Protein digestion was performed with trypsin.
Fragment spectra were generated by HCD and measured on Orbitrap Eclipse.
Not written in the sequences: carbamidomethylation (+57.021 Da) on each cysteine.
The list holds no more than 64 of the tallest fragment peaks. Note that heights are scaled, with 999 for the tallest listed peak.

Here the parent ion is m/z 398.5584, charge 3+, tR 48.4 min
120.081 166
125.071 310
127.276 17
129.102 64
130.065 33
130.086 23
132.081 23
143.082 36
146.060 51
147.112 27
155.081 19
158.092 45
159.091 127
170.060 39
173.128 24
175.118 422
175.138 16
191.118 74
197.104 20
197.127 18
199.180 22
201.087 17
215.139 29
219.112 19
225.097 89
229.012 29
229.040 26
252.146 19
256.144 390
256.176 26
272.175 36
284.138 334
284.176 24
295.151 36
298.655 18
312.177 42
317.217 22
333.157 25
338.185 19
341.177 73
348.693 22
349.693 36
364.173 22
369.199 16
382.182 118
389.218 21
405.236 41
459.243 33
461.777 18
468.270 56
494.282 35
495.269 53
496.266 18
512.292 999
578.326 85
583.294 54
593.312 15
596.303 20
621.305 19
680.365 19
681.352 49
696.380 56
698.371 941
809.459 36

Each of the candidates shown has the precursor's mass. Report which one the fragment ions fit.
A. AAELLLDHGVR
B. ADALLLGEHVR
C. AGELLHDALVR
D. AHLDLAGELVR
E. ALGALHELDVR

(A)
Count of matched b and y ions: 9 for A, 1 for B, 1 for C, 2 for D and 2 for E.

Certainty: firm, 99%
Peak assignments: 125.07 [b(2)-H2O], 143.08 [b(2)], 158.09 [y(1)-NH3], 175.12 [y(1)], 256.18 [y(2)-H2O], 348.69 [y(6)++], 405.24 [y(7)++], 461.78 [y(8)++], 468.27 [y(4)], 583.29 [y(5)], 696.38 [y(6)], 809.46 [y(7)]